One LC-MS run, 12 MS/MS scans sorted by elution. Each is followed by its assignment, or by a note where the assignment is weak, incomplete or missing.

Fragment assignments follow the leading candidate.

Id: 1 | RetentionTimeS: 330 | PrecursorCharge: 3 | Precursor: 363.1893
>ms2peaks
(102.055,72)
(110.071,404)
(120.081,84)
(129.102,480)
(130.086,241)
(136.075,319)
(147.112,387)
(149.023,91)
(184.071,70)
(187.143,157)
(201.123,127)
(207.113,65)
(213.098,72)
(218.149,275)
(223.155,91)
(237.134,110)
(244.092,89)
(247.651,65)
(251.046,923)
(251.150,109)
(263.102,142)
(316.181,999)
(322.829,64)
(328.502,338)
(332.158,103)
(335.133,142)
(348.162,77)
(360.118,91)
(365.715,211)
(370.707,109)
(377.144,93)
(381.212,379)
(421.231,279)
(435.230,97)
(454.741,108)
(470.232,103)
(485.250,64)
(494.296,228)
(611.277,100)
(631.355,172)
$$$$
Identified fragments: 316.18: y(5)(2+), 129.10: y(1)-H2O, 110.07: immonium H, 147.11: y(1), 381.21: y(3), 136.08: immonium Y, 421.23: y(7)-H2O(2+), 218.15: y(2), 130.09: y(1)-NH3, 494.30: y(4), 365.72: y(6)(2+), 631.36: y(5), 201.12: y(2)-NH3, 237.13: VH internal, 251.15: HI internal, 223.16: HI-CO internal, 244.09: NE internal, 102.06: immonium E, 247.65: y(4)(2+), 485.25: HIYA internal
Top candidate: NNEVHIYAK, probability 0.98
Formula: C48H74N14O15
Peptide ends: one end was not made by the enzyme
Order not shown by the fragments: N1-E3

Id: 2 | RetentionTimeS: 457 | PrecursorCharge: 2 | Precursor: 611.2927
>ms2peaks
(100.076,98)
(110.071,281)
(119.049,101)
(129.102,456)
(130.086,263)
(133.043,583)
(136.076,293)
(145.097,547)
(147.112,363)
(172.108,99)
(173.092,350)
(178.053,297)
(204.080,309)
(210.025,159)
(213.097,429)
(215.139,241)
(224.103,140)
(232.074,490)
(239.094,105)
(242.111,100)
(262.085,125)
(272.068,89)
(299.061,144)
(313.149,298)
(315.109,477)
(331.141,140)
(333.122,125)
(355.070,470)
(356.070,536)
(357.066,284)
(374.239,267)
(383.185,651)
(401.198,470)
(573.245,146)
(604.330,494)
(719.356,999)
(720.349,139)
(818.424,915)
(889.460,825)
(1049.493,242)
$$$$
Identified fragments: 719.36: y(6), 818.42: y(7), 889.46: y(8), 133.04: immonium C(cam), 145.10: a(2), 604.33: y(5), 232.07: C[Carbamidomethyl]A internal, 315.11: b(3)-H2O, 401.20: y(7)-NH3(2+), 129.10: y(1)-H2O, 147.11: y(1), 173.09: b(2), 204.08: C[Carbamidomethyl]A-CO internal, 374.24: y(3), 130.09: y(1)-NH3, 1049.49: y(9), 331.14: C[Carbamidomethyl]AV internal, 333.12: b(3), 262.09: TC[Carbamidomethyl] internal
Top candidate: ATC[Carbamidomethyl]AVDTENIK, probability 0.99
Formula: C49H84N14O20S
Peptide ends: one end was not made by the enzyme
Order not shown by the fragments: A1-T2, T7-E8, N9-I10

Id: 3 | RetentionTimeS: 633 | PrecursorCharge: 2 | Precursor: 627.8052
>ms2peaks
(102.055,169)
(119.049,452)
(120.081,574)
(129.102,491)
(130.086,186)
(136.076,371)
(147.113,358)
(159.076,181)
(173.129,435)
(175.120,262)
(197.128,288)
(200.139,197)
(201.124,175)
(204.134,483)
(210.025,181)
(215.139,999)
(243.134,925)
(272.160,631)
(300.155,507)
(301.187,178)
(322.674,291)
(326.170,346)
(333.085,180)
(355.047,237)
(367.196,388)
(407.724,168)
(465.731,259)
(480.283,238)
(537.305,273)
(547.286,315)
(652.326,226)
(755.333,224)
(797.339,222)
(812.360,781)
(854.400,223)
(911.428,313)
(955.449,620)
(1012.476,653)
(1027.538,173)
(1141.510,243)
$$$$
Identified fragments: none made
Top candidate: not identified

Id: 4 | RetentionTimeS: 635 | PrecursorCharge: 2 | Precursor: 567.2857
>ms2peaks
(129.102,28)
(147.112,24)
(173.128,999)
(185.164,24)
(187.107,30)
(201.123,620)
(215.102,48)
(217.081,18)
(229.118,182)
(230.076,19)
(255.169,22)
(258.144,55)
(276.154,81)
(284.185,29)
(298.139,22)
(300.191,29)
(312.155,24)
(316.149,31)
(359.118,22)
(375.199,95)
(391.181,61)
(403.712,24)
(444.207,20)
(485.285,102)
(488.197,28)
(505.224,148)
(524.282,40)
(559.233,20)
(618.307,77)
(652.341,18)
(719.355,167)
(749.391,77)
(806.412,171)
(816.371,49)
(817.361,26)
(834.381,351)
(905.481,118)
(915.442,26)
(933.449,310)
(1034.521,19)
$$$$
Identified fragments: 173.13: a(2), 201.12: b(2), 834.38: y(7), 933.45: y(8), 719.36: y(6), 505.22: y(4), 276.15: y(2), 618.31: y(5), 391.18: y(3), 258.14: y(2)-H2O, 816.37: y(7)-H2O, 215.10: VD internal, 316.15: VDT internal, 187.11: VD-CO internal, 300.19: b(3), 488.20: y(4)-NH3, 129.10: y(1)-H2O, 817.36: y(7)-NH3, 915.44: y(8)-H2O, 147.11: y(1), 359.12: NDQ[Deamidated] internal, 298.14: VDT-H2O internal, 444.21: DTIN internal, 230.08: ND internal, 217.08: DT internal
Top candidate: SLVDTINDQ[Deamidated]K, probability 0.99
Formula: C47H80N12O20
Order not shown by the fragments: S1-L2

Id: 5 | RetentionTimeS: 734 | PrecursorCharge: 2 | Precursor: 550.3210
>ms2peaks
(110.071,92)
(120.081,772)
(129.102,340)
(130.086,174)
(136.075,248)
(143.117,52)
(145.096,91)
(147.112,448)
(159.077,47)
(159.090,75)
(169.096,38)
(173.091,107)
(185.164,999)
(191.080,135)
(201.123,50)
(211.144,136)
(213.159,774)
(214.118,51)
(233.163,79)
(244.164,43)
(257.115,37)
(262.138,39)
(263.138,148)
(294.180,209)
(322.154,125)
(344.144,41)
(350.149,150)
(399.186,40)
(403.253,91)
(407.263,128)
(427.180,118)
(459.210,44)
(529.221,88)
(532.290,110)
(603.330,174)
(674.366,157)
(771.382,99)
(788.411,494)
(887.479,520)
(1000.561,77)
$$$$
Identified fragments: 185.16: a(2), 213.16: b(2), 887.48: y(8), 788.41: y(7), 147.11: y(1), 129.10: y(1)-H2O, 130.09: y(1)-NH3, 603.33: y(5), 674.37: y(6), 532.29: y(4), 771.38: y(7)-NH3, 403.25: y(3), 1000.56: y(9), 214.12: VN internal, 344.14: AEE[Methyl] internal
Top candidate: VLVNAAEE[Methyl]LK, probability 0.85
Formula: C49H86N12O16
Order not shown by the fragments: E8-L9

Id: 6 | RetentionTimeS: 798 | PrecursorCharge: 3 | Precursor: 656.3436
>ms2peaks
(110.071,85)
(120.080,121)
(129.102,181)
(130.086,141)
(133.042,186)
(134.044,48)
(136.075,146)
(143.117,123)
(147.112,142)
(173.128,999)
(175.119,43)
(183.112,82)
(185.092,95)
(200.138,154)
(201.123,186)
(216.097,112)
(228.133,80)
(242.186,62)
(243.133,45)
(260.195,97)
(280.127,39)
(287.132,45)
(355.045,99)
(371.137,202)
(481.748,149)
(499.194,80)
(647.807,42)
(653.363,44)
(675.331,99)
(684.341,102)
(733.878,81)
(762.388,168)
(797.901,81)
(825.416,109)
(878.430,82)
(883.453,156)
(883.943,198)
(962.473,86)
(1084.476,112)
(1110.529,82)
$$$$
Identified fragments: 173.13: a(2), 201.12: b(2), 129.10: y(1)-H2O, 883.45: y(15)(2+), 136.08: immonium Y, 147.11: y(1), 130.09: y(1)-NH3, 260.20: y(2), 183.11: b(2)-H2O, 242.19: y(2)-H2O
Top candidate: SITNAQYDKDTELNLIK with an M+1 precursor, probability 0.60

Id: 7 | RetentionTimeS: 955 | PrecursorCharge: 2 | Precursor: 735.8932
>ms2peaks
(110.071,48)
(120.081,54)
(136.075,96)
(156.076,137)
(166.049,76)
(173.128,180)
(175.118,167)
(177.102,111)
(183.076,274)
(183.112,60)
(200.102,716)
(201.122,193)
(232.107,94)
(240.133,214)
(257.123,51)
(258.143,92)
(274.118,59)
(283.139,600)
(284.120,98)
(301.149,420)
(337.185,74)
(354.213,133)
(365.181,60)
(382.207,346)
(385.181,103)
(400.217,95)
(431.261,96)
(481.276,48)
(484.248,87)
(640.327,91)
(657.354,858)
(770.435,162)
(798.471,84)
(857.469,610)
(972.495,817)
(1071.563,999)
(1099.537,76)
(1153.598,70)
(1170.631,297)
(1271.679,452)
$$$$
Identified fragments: 1071.56: y(9), 657.35: y(5), 972.50: y(8), 200.10: b(2), 857.47: y(7), 283.14: b(3)-H2O, 1271.68: y(11), 301.15: b(3), 382.21: b(4)-H2O, 1170.63: y(10), 183.08: b(2)-NH3, 201.12: TV internal, 173.13: TV-CO internal, 175.12: y(1), 770.44: y(6), 284.12: b(3)-NH3, 431.26: y(3), 400.22: b(4), 640.33: y(5)-NH3, 1153.60: y(10)-NH3, 183.11: TV-H2O internal, 481.28: b(5)-H2O
Top candidate: AQTVVDSLPEE[Methyl]LR, probability 0.80 or AQTVVDSLPE[Methyl]ELR, probability 0.10
The peaks do not settle the modification site.

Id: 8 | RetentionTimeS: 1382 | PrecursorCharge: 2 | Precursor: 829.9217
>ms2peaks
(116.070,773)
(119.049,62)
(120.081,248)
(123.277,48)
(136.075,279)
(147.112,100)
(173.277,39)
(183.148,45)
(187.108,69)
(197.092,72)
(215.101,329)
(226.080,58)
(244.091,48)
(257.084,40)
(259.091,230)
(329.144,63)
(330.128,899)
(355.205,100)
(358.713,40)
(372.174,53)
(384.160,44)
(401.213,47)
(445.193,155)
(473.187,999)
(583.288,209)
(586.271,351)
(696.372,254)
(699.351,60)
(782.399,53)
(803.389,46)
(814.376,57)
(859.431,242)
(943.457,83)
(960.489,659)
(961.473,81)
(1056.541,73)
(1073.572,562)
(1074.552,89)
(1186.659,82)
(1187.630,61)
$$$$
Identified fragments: 473.19: b(4), 960.49: y(8), 1073.57: y(9), 586.27: b(5), 215.10: VD internal, 136.08: immonium Y, 696.37: y(6), 859.43: y(7), 583.29: y(5), 445.19: a(4), 355.21: y(3), 147.11: y(1), 943.46: y(8)-NH3, 1186.66: y(10), 1056.54: y(9)-NH3, 187.11: VD-CO internal, 699.35: b(6), 782.40: b(7)-H2O
Top candidate: [Acetyl]-SVDELLTYINNHAK, probability 0.85
Formula: C73H115N19O25
Order not shown by the fragments: S1-E4, H12-A13

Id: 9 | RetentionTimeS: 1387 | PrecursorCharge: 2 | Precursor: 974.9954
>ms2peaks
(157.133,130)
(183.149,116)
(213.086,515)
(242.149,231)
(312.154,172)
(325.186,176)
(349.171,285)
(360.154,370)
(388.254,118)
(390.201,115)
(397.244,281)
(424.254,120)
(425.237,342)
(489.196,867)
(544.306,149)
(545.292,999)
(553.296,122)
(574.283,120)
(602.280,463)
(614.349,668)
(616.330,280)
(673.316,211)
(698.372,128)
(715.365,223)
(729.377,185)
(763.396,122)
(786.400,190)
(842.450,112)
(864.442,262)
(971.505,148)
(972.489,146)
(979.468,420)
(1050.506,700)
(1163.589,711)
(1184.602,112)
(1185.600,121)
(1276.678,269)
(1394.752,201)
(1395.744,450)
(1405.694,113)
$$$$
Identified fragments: 545.29: y(5), 489.20: PDFE internal, 1163.59: y(11), 1050.51: y(10), 213.09: PD internal, 602.28: PDFEI internal, 979.47: y(9), 360.15: PDF internal, 349.17: y(3), 616.33: y(6), 1276.68: y(12), 864.44: y(8), 715.37: PDFEIL internal, 673.32: b(6), 786.40: b(7), 157.13: a(2), 763.40: y(7), 390.20: FEI internal
Top candidate: LAPDFEILADTFAPVSN[Deamidated]K, probability 0.95
Formula: C90H137N19O29
Order not shown by the fragments: L1-E6, P14-V15, S16-K18

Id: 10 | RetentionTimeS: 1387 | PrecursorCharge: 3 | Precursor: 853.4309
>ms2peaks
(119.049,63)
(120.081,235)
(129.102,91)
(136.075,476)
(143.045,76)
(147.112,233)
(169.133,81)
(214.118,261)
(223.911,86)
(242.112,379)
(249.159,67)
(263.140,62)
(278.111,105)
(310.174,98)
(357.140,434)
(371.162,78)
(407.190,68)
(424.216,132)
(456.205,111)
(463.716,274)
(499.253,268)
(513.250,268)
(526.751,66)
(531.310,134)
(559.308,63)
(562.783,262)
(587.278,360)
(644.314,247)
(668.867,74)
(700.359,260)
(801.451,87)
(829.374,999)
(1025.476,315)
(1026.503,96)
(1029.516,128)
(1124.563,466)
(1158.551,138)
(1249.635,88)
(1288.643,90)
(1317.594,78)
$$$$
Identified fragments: 829.37: b(7), 136.08: immonium Y, 1124.56: b(10), 587.28: y(4), 463.72: b(8)(2+), 513.25: b(9)(2+), 562.78: b(10)(2+), 700.36: y(5), 644.31: b(11)(2+), 147.11: y(1), 1158.55: y(9), 424.22: y(3), 1029.52: y(8), 278.11: YN internal, 310.17: y(2), 129.10: y(1)-H2O, 407.19: y(3)-NH3, 263.14: b(5)-H2O(2+)
Top candidate: SAIRDD[Carbamidomethyl]NPVVYLESELLYNYK, probability 0.25 or SAIRD[Carbamidomethyl]DNPVVYLESELLYNYK, probability 0.25 or [Carbamidomethyl]-SAIRDDNPVVYLESELLYNYK, probability 0.20
The peaks do not settle the modification site.

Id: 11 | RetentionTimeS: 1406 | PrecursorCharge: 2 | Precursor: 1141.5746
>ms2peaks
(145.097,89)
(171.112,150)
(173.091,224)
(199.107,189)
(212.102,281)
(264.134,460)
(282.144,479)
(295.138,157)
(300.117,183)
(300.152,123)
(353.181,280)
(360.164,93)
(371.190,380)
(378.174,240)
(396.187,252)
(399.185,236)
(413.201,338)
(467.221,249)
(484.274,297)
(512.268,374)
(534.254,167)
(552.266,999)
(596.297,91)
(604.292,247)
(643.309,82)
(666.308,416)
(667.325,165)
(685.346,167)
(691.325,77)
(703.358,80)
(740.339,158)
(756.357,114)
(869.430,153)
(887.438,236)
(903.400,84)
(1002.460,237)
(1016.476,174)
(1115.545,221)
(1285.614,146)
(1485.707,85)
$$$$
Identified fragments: 552.27: y(5), 282.14: PTT-H2O internal, 666.31: y(6), 371.19: a(4), 512.27: b(5), 413.20: PSDI internal, 484.27: a(5), 604.29: PTEYL internal, 1002.46: b(9), 399.19: b(4), 1115.55: b(10), 300.12: PSD internal, 534.25: y(5)-H2O, 1285.61: b(12)-H2O, 300.15: PTT internal, 691.33: PTEYLS internal
Top candidate: VPSDIPTEYLSTISINPTTAY, probability 0.90
Formula: C103H160N22O36
Peptide ends: one end was not made by the enzyme
Order not shown by the fragments: V1-D4, P6-Y9, S11-I15, P17-Y21

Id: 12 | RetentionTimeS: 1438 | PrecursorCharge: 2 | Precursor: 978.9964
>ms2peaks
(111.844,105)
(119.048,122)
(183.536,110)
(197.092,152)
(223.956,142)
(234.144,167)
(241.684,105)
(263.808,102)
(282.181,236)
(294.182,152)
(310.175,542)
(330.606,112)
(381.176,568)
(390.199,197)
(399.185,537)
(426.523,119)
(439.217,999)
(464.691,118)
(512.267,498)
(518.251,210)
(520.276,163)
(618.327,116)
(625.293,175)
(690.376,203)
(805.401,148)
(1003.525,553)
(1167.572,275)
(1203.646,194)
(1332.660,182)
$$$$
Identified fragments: 439.22: b(4), 310.18: b(3), 282.18: a(3), 690.38: y(7), 1203.65: y(12), 625.29: b(5), 234.14: y(2), 197.09: b(2), 805.40: y(8)
Top candidate: [Formyl]-APIEWETVVVDANTGISK, probability 0.90
Formula: C87H137N21O30
Order not shown by the fragments: A1-P2, T7-V10, A12-I16, S17-K18

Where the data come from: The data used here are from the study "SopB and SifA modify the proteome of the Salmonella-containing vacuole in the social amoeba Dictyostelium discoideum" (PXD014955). Organisms in this study: Dictyostelium discoideum and Salmonella enterica subsp. enterica serovar Typhimurium str. 14028S. The study asks how the Salmonella Typhimurium effectors SopB and SifA remodel the Salmonella-containing vacuole in the amoeba Dictyostelium discoideum. Fractions enriched in the vacuoles were isolated from amoebae infected with wild-type, sopB or sifA bacteria and analysed by gel-fractionated shotgun proteomics. The sample: fraction: gel slice 7. For digestion, trypsin was used. Fragment spectra were generated by HCD and measured on Q Exactive.